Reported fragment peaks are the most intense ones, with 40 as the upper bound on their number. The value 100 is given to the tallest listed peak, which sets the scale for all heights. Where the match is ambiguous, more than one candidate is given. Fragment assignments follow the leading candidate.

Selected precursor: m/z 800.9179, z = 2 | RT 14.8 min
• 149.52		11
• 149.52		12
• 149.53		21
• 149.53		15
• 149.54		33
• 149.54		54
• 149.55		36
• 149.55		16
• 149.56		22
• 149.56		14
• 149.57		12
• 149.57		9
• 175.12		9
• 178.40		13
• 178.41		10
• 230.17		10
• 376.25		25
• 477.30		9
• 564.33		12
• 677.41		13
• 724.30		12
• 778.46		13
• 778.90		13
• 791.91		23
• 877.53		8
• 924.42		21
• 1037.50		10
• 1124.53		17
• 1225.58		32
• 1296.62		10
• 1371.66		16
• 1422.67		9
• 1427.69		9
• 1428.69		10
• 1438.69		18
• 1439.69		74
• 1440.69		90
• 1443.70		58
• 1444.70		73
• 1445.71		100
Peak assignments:
y_1	175.12
b_1	376.25
b_2	477.30
b_3	564.33
b_4	677.41
y_7	724.30
b_5	778.46
precursor-18^2	791.91
b_6	877.53
y_9	924.42
y_10	1037.50
y_11	1124.53
y_12	1225.58
Assignment: [TMTpro]-ATSITVTGSGSC[Carbamidomethyl]R
Conf.: firm
Bond coverage: 7 of 12
From protein: Dystroglycan 1 (DAG1, Q14118)
Precursor neutral mass: 1599.821 Da

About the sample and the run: Sampled organism(s): Homo sapiens. Digestion protease: trypsin. Peptides were fragmented with HCD and the spectra were recorded on Orbitrap Fusion Lumos.